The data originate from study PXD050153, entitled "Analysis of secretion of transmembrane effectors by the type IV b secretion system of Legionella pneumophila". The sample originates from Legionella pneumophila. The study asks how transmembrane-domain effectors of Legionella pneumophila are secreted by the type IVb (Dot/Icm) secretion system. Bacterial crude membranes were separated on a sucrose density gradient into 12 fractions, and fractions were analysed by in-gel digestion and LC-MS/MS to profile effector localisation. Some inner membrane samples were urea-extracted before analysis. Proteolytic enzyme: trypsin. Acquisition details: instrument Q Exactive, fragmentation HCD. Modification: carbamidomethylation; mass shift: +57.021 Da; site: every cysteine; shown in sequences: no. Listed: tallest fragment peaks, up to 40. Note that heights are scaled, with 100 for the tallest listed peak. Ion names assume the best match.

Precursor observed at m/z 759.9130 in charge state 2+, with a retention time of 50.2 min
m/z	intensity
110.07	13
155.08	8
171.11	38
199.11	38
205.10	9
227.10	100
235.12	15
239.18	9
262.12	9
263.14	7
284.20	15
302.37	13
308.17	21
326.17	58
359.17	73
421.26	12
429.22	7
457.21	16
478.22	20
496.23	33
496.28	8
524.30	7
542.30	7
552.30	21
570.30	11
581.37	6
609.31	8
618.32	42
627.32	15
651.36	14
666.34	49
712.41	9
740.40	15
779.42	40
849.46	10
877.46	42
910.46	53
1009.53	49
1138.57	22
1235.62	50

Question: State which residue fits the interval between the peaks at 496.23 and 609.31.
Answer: Difference 113.08, in line with leucine or isoleucine (L/I) (residue mass 113.08).

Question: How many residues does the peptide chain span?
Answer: A total of 14 residues.

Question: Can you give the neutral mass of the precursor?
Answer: 1517.811 Da, found by subtracting 1.00728 from the m/z and multiplying the difference by 2.

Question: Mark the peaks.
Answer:
| m/z | ion |
|---|---|
| 205.10 | y1 |
| 262.12 | y2 |
| 359.17 | y3 |
| 496.23 | y4 |
| 609.31 | y5 |
| 666.34 | y6 |
| 779.42 | y7 |
| 910.46 | y8 |
| 1009.53 | y9 |
| 1138.57 | y10 |
| 1235.62 | y11 |
| 618.32 | y11++ |
| 171.11 | b2 |
| 284.20 | b3 |
| 740.40 | b7 |
| 478.22 | y4-H2O |
| 712.41 | a7 |
| 155.08 | int PG |
| 199.11 | int PE-CO |
| 227.10 | int PE |
| 235.12 | int HP |
| 308.17 | int GIH |
| 326.17 | int PEV |
| 421.26 | int LGIH |
| 457.21 | int PEVM |
| 570.30 | int PEVML |
| 627.32 | int PEVMLG |
| 110.07 | immonium H |

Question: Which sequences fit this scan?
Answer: IGLPEVMLGIHPGW (confident, 99%)

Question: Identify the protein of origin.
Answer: enoyl-CoA hydratase (JBJ86_02880, A0AAN5PHH2), residues 136 to 149 (not unique: other genes encoding it, 5).